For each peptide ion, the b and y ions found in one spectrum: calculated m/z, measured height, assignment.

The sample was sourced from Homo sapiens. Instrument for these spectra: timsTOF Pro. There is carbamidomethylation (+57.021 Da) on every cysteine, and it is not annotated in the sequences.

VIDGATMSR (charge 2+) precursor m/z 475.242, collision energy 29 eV
393.191	10	y3
456.245	20	b5
494.239	27	y4
557.293	16	b6
565.276	11	y5
622.298	49	y6
688.333	12	b7
737.325	100	y7
850.409	59	y8

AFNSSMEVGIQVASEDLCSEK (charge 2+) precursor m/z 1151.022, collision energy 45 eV
507.220	63	b5
523.218	97	y4
636.302	80	y5
638.260	52	b6
751.329	88	y6
767.303	76	b7
866.371	100	b8
880.372	47	y7
923.393	65	b9
967.404	52	y8
1036.477	55	b10
1038.441	37	y9
1137.509	51	y10
1265.568	73	y11
1378.652	67	y12
1435.673	20	y13
1534.742	69	y14
1665.742	79	b16

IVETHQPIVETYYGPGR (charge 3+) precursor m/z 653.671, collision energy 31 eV
354.687	26	b6++
386.215	27	y4
403.214	31	b7++
459.756	22	b8++
521.254	39	y9++
549.278	100	y5
573.811	23	b10++
580.309	21	b5
624.335	28	b11++
626.322	34	y11++
708.367	29	b6
712.341	45	y6
805.420	23	b7
809.405	15	y14++
813.389	37	y7
873.926	8	y15++
918.504	19	b8
942.432	30	y8
1017.573	18	b9
1041.500	28	y9
1146.615	22	b10
1247.663	13	b11
1251.637	14	y11

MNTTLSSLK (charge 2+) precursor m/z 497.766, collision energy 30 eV
434.261	75	y4
547.345	99	y5
648.393	84	y6
749.440	73	y7
863.483	100	y8

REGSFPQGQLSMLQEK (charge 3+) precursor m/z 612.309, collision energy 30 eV
276.155	100	y2
430.204	55	b4
577.273	90	b5
674.326	62	b6
716.356	68	b13++
735.371	56	y6
780.385	59	b14++
976.513	38	y8
987.464	55	b9
1033.535	49	y9
1100.548	50	b10

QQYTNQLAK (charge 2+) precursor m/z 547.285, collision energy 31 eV
257.124	29	b2
331.234	27	y3
459.293	82	y4
573.336	86	y5
635.278	50	b5
674.383	100	y6
837.446	92	y7
876.421	36	b7

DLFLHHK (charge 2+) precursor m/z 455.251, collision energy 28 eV
284.172	81	y2
421.231	80	y3
489.271	28	b4
534.315	100	y4
626.330	48	b5
681.383	85	y5
763.389	48	b6

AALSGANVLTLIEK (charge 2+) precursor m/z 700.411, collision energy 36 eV
256.166	43	b3
276.155	31	y2
343.198	22	b4
389.239	37	y3
400.219	40	b5
471.256	43	b6
502.324	54	y4
585.299	48	b7
603.371	47	y5
684.367	48	b8
716.455	91	y6
815.524	4	y7
898.499	67	b10
929.567	27	y8
1000.604	83	y9
1057.625	87	y10
1144.657	100	y11
1257.741	15	y12

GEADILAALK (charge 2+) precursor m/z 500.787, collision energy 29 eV
260.197	50	y2
331.234	90	y3
373.135	84	b4
402.271	26	y4
515.355	68	y5
628.439	50	y6
743.466	100	y7
814.503	72	y8

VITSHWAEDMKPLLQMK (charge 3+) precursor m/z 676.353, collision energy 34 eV
398.211	29	b7++
406.212	36	y3
494.788	25	y8++
552.301	78	y9++
585.766	43	b10++
616.823	56	y10++
632.380	28	y5
652.341	40	y11++
729.433	100	y6
795.415	20	b7
813.910	18	y13++
857.426	31	y14++
857.528	32	y7
875.453	13	b15++
907.950	51	y15++
924.457	19	b8
964.492	26	y16++
988.568	22	y8
1039.484	29	b9
1170.525	15	b10
1303.675	32	y11
1489.754	15	y12